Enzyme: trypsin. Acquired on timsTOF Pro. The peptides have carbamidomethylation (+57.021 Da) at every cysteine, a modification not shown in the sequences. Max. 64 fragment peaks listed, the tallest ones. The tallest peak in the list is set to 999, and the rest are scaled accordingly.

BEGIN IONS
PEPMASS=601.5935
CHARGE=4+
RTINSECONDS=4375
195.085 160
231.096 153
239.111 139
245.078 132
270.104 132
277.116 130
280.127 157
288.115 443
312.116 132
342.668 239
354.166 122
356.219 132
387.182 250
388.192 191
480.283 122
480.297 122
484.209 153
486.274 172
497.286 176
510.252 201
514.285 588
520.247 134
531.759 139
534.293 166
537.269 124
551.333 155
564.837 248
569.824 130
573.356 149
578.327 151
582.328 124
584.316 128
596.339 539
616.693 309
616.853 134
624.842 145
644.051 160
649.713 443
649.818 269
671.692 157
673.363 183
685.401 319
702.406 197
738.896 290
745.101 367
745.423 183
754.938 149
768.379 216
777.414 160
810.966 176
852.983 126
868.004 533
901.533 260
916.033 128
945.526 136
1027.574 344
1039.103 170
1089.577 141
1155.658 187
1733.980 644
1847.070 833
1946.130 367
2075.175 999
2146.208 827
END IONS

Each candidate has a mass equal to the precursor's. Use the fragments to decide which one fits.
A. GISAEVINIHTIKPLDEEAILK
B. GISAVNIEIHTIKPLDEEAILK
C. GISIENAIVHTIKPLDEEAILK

Option A, GISAEVINIHTIKPLDEEAILK. The b and y ions that match come to 14 for A, 11 for B and 10 for C.

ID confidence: 0.99
Peak identities: 245.078 = int. DE, 514.285 = y9++, 569.824 = y10-NH3++, 573.356 = y5, 578.327 = y10++, 624.842 = b12++, 685.401 = y12++, 702.406 = y6, 745.101 = y20+++, 745.423 = y13-NH3++, 1027.574 = y9, 1155.658 = y10, 1733.980 = y15, 1847.070 = y16, 1946.130 = y17, 2075.175 = y18, 2146.208 = y19